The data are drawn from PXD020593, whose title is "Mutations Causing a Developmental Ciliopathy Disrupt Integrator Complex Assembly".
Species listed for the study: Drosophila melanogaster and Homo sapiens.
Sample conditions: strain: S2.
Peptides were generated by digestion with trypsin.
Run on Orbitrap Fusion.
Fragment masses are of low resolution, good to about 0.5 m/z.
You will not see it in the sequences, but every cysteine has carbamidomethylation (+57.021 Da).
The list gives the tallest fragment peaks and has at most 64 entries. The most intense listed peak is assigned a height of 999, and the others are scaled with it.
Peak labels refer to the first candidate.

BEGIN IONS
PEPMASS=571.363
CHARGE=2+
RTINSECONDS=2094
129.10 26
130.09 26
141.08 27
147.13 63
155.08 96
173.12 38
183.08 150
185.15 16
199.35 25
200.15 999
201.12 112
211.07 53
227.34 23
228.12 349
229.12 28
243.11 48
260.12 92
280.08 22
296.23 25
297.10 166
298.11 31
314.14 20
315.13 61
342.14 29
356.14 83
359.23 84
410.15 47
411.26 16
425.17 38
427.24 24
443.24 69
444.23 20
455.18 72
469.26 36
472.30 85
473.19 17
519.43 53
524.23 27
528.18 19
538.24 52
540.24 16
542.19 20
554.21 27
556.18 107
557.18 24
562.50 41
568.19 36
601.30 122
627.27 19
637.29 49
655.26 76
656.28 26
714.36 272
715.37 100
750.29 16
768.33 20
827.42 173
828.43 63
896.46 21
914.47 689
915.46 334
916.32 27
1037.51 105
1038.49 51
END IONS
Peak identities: 147.13 -> y1 +K, 260.12 -> y2 +L, 359.23 -> y3 +V, 472.30 -> y4 +L, 601.30 -> y5 +E, 714.36 -> y6 +L, 827.42 -> y7 +I, 914.47 -> y8 +S, 228.12 -> b2 +NL, 315.13 -> b3 +S, 129.10 -> y1-H2O, 243.11 -> y2-NH3, 342.14 -> y3-NH3, 455.18 -> y4-NH3, 896.46 -> y8-H2O, 211.07 -> b2-NH3, 297.10 -> b3-H2O, 410.15 -> b4-H2O, 524.23 -> b5-NH3, 200.15 -> a2, 473.19 -> y4 iso1, 715.37 -> y6 iso1, 828.43 -> y7 iso1, 915.46 -> y8 iso1
Suggested sequence: NLSILELVLK (almost certain)
Modified residues: none; Chemical formula: C53H96N12O15; Share of listed intensity explained: 70%; Bond coverage: 8 of 9; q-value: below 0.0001; Protein's organism: Drosophila melanogaster